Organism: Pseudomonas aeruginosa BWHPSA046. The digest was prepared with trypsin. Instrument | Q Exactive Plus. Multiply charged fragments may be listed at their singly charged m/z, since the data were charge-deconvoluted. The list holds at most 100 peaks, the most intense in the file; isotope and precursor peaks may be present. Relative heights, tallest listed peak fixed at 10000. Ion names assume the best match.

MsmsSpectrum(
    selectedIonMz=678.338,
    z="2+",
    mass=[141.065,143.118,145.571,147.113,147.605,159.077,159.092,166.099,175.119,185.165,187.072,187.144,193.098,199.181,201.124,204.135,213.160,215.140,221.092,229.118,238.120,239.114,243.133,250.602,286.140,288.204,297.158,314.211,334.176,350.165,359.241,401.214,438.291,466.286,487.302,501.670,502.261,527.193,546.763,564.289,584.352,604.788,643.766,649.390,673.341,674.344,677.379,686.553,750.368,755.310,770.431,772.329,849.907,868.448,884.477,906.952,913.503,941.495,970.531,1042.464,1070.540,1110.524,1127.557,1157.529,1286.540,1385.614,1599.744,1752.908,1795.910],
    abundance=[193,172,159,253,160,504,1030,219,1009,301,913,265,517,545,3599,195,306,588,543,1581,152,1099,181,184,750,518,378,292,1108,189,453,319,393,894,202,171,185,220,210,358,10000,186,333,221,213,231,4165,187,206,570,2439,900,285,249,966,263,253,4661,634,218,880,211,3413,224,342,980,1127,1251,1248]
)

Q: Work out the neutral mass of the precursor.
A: The neutral mass is 1354.661 Da, from (m/z − 1.00728) × 2.

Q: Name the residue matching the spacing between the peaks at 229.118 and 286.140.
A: Subtraction gives 57.022, which matches the residue mass of glycine (G) (57.021).

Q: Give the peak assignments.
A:
159.08	int GE-CO
159.09	immonium W
175.12	y1
187.07	int GE
201.12	a2
229.12	b2
286.14	b3
288.20	y2
297.16	int PQA
359.24	y3
487.30	y4
564.29	y10²⁺
584.35	y5
770.43	y6
772.33	b7
884.48	y7
941.50	y8
1070.54	y9
1110.52	y10-NH3
1127.56	y10

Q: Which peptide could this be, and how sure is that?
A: DLGEGNWPQALR
Posterior probability: 0.99